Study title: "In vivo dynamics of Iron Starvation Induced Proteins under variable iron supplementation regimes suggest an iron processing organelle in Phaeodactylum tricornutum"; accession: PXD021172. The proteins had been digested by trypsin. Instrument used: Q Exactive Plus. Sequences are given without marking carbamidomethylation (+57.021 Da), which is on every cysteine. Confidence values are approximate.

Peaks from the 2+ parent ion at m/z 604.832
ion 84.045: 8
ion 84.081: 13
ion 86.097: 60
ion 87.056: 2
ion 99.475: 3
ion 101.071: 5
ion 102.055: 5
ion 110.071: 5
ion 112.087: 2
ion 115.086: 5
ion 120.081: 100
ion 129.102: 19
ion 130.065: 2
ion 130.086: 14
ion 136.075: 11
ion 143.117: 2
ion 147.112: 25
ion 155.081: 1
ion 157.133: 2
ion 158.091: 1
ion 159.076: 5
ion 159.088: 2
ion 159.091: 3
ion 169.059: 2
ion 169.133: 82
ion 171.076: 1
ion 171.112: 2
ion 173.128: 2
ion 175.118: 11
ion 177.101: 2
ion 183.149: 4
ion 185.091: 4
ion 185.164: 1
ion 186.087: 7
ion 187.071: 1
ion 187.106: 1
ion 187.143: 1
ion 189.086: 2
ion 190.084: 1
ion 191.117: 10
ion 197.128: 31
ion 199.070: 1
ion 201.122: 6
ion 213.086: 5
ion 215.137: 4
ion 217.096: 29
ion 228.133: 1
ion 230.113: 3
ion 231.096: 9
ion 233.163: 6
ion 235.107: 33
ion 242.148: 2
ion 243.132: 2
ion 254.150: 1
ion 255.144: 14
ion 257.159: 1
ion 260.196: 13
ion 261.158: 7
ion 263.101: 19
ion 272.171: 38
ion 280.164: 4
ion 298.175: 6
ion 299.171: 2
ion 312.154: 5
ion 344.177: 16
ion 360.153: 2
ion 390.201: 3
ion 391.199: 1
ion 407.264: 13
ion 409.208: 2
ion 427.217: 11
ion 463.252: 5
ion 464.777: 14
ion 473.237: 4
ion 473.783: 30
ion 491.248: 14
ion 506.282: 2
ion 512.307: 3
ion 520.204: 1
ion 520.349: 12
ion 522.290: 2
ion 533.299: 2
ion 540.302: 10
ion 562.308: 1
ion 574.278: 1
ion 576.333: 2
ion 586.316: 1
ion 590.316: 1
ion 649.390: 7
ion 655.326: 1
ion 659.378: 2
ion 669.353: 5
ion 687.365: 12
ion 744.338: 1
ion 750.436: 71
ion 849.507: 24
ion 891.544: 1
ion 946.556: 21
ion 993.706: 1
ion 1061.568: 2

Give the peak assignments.
imm E-H2O = 84.05; imm K-NH3 = 84.08; imm L/I = 86.10; imm E = 102.06; imm F = 120.08; y1-H2O = 129.10; y1-NH3 = 130.09; y1 = 147.11; int(PV-CO) = 169.13; int(VT-CO) = 173.13; int(DP-CO) = 185.09; int(PV) = 197.13; int(VT) = 201.12; int(DP) = 213.09; int(EL-CO) = 215.14; int(TE) = 231.10; int(LF-CO) = 233.16; a2 = 235.11; int(EL) = 243.13; y2 = 260.20; int(LF) = 261.16; b2 = 263.10; int(PVT-H2O) = 280.16; int(PVT) = 298.18; int(DPV) = 312.15; int(TEL) = 344.18; b3 = 360.15; int(ELF) = 390.20; y3 = 407.26; int(PVTE) = 427.22; y8-H2O²⁺ = 464.78; y8²⁺ = 473.78; int(TELF) = 491.25; y4 = 520.35; y9-H2O²⁺ = 522.29; int(PVTEL) = 540.30; y5 = 649.39; int(PVTELF) = 687.37; y6 = 750.44; y7 = 849.51; y8 = 946.56

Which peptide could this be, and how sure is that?
* FDPVTELFIK (prob. 99%)

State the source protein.
Na+/H+ antiporter NhaC-like C-terminal domain-containing protein (PHATRDRAFT_49064, B7G9D4), residues 703 to 712.

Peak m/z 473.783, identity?
Ion y8²⁺ is the peak at m/z 473.783: the last 8 residues (PVTELFIK), charge 2+.